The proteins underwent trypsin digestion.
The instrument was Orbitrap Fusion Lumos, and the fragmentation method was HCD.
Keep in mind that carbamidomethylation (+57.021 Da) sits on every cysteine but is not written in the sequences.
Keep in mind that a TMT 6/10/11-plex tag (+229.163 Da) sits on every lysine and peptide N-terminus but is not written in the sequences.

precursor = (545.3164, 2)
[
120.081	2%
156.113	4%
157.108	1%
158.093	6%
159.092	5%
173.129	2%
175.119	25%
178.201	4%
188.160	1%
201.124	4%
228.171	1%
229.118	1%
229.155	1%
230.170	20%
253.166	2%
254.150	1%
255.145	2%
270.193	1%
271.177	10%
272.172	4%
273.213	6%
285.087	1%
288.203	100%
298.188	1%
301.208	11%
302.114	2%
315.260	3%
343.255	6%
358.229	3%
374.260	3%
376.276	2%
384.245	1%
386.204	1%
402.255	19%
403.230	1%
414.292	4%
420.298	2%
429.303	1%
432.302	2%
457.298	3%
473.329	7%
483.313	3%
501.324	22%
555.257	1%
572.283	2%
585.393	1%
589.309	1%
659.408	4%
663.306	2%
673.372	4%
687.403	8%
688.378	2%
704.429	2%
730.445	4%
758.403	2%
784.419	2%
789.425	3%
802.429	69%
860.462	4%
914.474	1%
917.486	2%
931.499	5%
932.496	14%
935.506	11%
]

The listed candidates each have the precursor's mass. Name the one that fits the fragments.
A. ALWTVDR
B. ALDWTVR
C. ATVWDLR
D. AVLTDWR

Result: C, ATVWDLR. The matched b and y ions number 4 for A, 4 for B, 11 for C and 3 for D.

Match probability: 99%
Annotated peaks: {"157.108": "y1-H2O", "158.093": "y1-NH3", "159.092": "imm(W)", "173.129": "internal TV-CO", "175.119": "y1", "201.124": "internal TV", "229.118": "internal DL", "230.170": "intact tag", "270.193": "y2-H2O", "271.177": "y2-NH3", "273.213": "a1", "288.203": "y2", "301.208": "b1", "302.114": "internal WD", "374.260": "a2", "384.245": "b2-H2O", "386.204": "y3-NH3", "402.255": "b2", "403.230": "y3", "473.329": "a3", "483.313": "b3-H2O", "501.324": "b3", "572.283": "y4-NH3", "589.309": "y4", "659.408": "a4", "687.403": "b4", "688.378": "y5", "784.419": "b5-H2O", "789.425": "y6", "802.429": "b5"}